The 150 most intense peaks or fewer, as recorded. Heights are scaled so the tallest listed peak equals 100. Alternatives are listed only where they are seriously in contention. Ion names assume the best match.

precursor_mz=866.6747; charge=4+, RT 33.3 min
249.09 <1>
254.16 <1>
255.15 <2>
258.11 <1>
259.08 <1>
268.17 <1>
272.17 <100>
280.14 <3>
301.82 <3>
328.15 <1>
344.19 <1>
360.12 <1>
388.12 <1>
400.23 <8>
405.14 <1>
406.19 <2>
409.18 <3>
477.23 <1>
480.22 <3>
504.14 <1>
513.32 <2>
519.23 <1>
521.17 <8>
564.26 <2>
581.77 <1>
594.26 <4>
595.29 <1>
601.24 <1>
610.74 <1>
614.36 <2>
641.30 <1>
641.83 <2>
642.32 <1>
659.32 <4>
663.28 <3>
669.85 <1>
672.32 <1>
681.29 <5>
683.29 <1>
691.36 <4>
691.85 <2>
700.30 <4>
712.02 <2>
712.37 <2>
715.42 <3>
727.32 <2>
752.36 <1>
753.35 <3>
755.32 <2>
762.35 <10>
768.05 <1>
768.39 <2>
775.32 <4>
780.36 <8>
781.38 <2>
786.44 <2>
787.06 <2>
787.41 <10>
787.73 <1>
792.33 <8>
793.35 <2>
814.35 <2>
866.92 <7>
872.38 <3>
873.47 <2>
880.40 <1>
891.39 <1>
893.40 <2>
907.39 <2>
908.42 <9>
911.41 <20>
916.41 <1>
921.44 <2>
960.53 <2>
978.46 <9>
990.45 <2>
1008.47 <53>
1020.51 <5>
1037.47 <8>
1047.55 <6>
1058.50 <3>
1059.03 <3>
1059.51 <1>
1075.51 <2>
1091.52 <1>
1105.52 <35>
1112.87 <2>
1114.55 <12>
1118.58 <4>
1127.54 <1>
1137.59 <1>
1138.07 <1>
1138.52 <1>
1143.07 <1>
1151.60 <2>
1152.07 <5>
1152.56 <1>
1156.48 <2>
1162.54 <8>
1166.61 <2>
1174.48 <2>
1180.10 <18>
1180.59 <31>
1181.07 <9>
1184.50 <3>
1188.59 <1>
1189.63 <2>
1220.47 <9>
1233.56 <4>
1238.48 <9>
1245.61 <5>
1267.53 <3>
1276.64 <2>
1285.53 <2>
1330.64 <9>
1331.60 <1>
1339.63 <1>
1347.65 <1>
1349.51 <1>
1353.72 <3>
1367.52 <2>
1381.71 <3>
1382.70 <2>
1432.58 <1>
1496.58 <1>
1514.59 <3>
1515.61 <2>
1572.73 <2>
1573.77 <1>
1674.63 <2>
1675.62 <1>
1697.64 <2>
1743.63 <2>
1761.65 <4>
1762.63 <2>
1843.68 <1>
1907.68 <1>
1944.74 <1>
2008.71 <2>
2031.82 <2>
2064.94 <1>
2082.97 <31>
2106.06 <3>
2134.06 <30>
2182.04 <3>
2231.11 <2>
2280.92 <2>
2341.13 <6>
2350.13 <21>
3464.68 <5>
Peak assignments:
mz,ion
1008.47,y10
1105.52,y11
2082.97,y21
2134.06,b19
2350.13,y24
911.41,y9
1180.10,b22(2+)
1114.55,b9
787.41,b6
1330.64,y14
1162.54,y12
2341.13,b22-H2O
659.32,b5
691.36,b12(2+)
1233.56,y13
2182.04,y22
1381.71,b12
1353.72,a12
1059.03,b19-NH3(2+)
2106.06,a19
814.35,y8
990.45,y10-H2O
787.06,b22(3+)
564.26,y6
1382.70,b12 13C
768.39,b21(3+) 13C
641.83,b11(2+)
406.19,y4
712.02,b19(3+)
727.32,y7
2231.11,b20
893.40,y9-H2O
254.16,int PR
1091.52,y22(2+)
1143.07,b21-NH3(2+)
581.77,y12(2+)
477.23,y5
344.19,b3
2064.94,y21-H2O
768.05,b21(3+)
328.15,int PTE
641.30,b5-H2O
268.17,int PAV
Plausible peptides:
- KSQWEKPTEPAVPPRDESAPAGPPPSYSAGDSK | probable, 90%
Calculated mass: 3462.6692 Da | Mass error: +0.1 ppm | Source protein: WW domain-containing protein (SMACR_02378, A0A8S8ZMV2) | Protein's organism: Sordaria macrospora | Measured neutral mass: 3462.670 Da

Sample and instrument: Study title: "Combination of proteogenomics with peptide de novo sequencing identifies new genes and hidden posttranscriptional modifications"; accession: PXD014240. Sample from Sordaria macrospora. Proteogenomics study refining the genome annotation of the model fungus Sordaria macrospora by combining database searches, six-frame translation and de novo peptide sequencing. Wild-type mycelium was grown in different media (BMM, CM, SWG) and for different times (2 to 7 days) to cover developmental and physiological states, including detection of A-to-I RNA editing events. Cleavage enzyme: trypsin.